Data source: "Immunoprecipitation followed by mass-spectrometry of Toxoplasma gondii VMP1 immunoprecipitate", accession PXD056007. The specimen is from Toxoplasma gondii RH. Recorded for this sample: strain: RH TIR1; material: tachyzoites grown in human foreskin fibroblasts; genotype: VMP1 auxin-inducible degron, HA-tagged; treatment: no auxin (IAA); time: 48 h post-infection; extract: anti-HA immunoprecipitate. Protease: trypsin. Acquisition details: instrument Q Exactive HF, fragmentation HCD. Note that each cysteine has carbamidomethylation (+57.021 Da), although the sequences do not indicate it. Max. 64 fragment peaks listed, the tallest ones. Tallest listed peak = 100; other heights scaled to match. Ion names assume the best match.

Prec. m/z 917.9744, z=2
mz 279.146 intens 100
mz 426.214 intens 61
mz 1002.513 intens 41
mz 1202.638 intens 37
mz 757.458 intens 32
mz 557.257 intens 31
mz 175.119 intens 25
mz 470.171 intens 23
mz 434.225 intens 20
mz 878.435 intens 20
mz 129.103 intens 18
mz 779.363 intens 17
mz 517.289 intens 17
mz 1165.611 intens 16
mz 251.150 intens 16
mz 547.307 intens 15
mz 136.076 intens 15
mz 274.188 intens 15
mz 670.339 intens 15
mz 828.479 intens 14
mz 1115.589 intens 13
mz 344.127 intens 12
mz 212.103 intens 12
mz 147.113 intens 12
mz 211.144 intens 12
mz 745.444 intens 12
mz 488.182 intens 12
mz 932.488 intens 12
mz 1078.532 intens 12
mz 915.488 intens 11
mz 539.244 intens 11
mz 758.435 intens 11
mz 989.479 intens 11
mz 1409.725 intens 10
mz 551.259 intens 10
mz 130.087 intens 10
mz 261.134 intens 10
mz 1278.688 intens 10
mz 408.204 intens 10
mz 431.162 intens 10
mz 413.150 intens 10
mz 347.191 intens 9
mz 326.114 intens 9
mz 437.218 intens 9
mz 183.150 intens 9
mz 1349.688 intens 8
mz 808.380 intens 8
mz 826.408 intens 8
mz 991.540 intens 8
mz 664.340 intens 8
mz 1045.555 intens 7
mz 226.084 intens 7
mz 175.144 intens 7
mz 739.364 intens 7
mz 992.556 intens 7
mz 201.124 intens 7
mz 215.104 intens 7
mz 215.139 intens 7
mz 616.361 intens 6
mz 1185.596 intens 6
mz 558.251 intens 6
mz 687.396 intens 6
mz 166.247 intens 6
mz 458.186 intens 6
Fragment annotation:
y1 147.113
y3 347.191
y4 434.225
y5 547.307
y7 757.458
y8 828.479
y9 991.540
y11 1165.611
y12 1278.688
y13 1409.725
b2 279.146
b3 426.214
b4 557.257
b5 670.339
y1-H2O 129.103
y1-NH3 130.087
b2-H2O 261.134
b3-H2O 408.204
b4-H2O 539.244
b6-H2O 739.364
b7-H2O 826.408
a2 251.150
PI-CO internal 183.150
LS internal 201.124
PI internal 211.144
imm. Y 136.076
Best match: (fo)-IHFMLSSYAPIISAEK
Assignment confidence: 85%
Modifications: formylation on the N-terminus | Elemental formula: C85H131N19O24S | Error: +0.4 ppm | Matched intensity: 51% | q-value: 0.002 | Taxon: Toxoplasma gondii | Neutral mass: 1833.934 Da